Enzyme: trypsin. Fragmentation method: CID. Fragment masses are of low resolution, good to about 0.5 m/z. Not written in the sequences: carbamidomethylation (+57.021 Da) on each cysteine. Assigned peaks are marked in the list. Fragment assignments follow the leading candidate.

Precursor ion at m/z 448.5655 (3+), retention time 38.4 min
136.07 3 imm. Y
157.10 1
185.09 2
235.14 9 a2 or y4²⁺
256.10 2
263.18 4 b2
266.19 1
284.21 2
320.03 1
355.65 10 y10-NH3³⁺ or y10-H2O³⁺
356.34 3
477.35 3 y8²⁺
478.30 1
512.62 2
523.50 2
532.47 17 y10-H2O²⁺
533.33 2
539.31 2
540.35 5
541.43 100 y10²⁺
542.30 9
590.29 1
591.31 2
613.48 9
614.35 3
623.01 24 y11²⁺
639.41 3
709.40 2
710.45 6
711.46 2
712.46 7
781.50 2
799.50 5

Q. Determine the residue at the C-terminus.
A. Residue: lysine (K).

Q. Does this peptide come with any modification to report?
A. No modification to report.

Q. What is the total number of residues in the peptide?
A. 12 residues long.

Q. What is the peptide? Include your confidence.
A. VYGAVFHTANHK (confidence 0.99)

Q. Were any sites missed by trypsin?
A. There are none.

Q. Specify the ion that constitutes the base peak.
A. Identity of m/z 541.43: y10²⁺ - the last 10 residues (GAVFHTANHK), charge 2+.

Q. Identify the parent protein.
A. Cyclic nucleotide-binding domain-containing protein (B9G79_04845, A0A1Z3N652, Bdellovibrio bacteriovorus), residues 132 to 143.

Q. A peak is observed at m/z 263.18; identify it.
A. m/z 263.18 is identified as b2, representing the first 2 residues (VY), charge 1+.